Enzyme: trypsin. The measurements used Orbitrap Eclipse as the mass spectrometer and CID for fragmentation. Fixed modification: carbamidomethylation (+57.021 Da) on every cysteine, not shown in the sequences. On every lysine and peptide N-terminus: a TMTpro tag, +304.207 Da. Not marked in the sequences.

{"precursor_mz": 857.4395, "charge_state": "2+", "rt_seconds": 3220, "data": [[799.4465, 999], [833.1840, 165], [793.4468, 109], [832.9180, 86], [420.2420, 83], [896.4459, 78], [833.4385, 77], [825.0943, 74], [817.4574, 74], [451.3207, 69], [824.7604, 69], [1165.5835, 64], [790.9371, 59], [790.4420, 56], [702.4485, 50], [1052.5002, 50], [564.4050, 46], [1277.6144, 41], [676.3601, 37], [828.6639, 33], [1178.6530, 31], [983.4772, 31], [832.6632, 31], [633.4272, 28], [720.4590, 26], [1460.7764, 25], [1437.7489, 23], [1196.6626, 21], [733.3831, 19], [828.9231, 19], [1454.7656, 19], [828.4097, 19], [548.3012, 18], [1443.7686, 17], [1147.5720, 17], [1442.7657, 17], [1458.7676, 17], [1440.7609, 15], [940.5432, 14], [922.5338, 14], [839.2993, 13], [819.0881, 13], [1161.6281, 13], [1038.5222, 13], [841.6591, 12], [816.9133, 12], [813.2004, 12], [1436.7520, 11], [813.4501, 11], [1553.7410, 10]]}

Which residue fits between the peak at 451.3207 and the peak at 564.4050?
Delta = 113.0843; match: leucine or isoleucine (L/I) (residue mass 113.0841).

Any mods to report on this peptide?
Yes, report phosphorylation on S7.

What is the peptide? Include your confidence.
DQQGYSS[Phospho]IK
Estimated probability: 98%
Lower-ranked matches: none close

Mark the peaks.
451.3207 = y1, 564.4050 = y2, 1038.5222 = y6, 420.2420 = b1, 548.3012 = b2, 676.3601 = b3, 733.3831 = b4, 896.4459 = b5, 983.4772 = b6, 633.4272 = y3-H3PO4, 720.4590 = y4-H3PO4, 940.5432 = y6-H3PO4, 1196.6626 = y8-H3PO4, 1277.6144 = y8-NH3, 1052.5002 = b7-H3PO4, 1165.5835 = b8-H3PO4

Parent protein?
Uncharacterized protein (PF3D7_1320700, Q8IEA7), residues 715 to 723.

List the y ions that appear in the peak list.
y1, y2 and y6.